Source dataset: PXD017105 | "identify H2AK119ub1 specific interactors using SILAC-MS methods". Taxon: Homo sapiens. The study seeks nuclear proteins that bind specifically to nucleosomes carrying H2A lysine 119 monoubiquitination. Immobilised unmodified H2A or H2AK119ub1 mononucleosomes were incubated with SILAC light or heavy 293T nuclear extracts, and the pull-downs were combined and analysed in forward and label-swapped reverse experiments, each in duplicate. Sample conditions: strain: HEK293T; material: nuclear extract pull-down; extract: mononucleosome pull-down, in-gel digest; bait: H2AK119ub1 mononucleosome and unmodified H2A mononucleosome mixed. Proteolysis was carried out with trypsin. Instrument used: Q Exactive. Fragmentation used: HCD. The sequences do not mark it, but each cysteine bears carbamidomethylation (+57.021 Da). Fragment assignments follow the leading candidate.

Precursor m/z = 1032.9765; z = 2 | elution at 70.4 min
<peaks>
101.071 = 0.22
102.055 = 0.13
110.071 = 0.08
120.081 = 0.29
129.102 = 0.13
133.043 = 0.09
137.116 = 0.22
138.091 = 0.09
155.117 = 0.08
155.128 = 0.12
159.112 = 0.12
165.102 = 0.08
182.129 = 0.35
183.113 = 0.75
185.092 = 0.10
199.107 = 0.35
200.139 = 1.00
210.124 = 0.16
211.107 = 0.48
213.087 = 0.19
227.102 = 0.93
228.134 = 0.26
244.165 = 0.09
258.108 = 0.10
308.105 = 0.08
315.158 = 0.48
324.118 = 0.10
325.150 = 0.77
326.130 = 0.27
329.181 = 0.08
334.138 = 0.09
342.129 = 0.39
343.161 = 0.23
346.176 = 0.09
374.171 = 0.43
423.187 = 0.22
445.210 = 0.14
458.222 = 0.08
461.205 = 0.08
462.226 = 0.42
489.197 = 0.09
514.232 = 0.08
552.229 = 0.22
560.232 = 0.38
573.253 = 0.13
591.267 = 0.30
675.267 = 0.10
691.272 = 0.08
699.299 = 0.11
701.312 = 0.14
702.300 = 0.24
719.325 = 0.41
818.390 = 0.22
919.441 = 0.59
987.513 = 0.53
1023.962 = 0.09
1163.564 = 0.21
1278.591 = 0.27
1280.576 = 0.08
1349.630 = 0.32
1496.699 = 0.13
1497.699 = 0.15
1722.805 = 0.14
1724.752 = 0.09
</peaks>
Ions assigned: 101.071 is a1, 102.055 is Imm-E, 120.081 is Imm-F, 133.043 is Imm-C(cam), 137.116 is y1-18, 155.128 is y1, 185.092 is internal DP-28, 199.107 is internal PE-28, 200.139 is a2, 210.124 is b2-18, 211.107 is b2-17, 213.087 is internal DP, 227.102 is internal PE, 228.134 is b2, 258.108 is internal QE, 308.105 is internal FC, 315.158 is y2, 324.118 is internal DPE-18, 325.150 is b3-18, 326.130 is b3-17, 329.181 is internal TVQ, 334.138 is internal FAD, 342.129 is internal DPE, 343.161 is b3, 346.176 is internal MIT, 374.171 is internal PEF, 423.187 is b4-17, 445.210 is internal PEFA, 458.222 is internal TVQE, 461.205 is internal DMIT, 462.226 is y3, 489.197 is internal DPEF, 552.229 is b5-17, 560.232 is internal PEFAD, 573.253 is y4-18, 591.267 is y4, 691.272 is internal PEFADM, 699.299 is b6-17, 701.312 is y5-18, 702.300 is y5-17, 719.325 is y5, 818.390 is y6, 919.441 is y7, 1023.962 is p-18^2, 1163.564 is y9, 1278.591 is y10, 1349.630 is y11, 1496.699 is y12, 1497.699 is y12+i, 1722.805 is y14
ID: QVDPEFADMITVQEFCK[+8.0142]
Estimated probability: 99%
PTMs: a heavy SILAC label on K17; Precursor error: -1.9 ppm; Share of listed intensity explained: 83%; Precursor neutral mass: 2063.938 Da